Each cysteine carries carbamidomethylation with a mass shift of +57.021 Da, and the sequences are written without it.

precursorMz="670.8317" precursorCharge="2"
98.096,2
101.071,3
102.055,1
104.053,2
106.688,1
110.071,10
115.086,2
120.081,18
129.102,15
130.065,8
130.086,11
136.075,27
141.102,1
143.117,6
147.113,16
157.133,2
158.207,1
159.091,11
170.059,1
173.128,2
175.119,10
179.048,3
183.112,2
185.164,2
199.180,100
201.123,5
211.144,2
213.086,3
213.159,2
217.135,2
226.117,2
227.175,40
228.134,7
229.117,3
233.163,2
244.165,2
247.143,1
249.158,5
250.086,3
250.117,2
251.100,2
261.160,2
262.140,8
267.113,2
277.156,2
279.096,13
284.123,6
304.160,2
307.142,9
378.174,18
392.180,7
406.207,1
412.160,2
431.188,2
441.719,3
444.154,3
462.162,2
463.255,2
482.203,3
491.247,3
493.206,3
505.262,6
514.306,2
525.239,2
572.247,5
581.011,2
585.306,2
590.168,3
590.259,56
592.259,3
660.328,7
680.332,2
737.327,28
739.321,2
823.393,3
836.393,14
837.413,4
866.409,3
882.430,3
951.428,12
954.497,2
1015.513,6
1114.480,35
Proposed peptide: IIYDVFPDACK
Certainty: 0.99
Mods: only the fixed ones
Formula: C62H93N13O18S
Cleavages seen: 9 of 10
Protein's organism: Homo sapiens
Neutral mass: 1339.649 Da
Order not shown by the fragments: none
Interpreted peaks: {"120.081": "Imm-F", "129.102": "y1-H2O", "130.086": "y1-NH3", "136.075": "Imm-Y", "147.113": "y1", "199.180": "a2", "213.086": "int PD", "227.175": "b2", "247.143": "int VF", "249.158": "int IY-CO", "251.100": "int YD-CO", "277.156": "int IY", "279.096": "int YD", "284.123": "int PDA", "307.142": "y2", "378.174": "y3", "392.180": "int IYD", "431.188": "int FPDA", "444.154": "int PDAC", "491.247": "int IYDV", "493.206": "y4", "505.262": "b4", "572.247": "y5-H2O", "590.259": "y5", "737.327": "y6", "836.393": "y7", "951.428": "y8", "1114.480": "y9"}

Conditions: The sample material stems from Homo sapiens. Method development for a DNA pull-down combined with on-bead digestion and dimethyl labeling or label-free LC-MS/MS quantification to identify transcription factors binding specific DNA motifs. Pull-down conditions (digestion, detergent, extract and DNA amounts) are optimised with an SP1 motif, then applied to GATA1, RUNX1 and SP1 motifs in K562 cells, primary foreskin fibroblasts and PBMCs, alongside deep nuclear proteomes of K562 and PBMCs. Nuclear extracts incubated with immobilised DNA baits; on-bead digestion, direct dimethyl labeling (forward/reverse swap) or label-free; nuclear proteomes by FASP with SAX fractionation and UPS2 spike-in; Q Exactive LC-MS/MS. Experimental condition: strain: K562; treatment: none (nuclear proteome); extract: nuclear extract, FASP digest; method: label-free, SAX fractionation; fraction: SAX pH 6. The fragments were produced by HCD.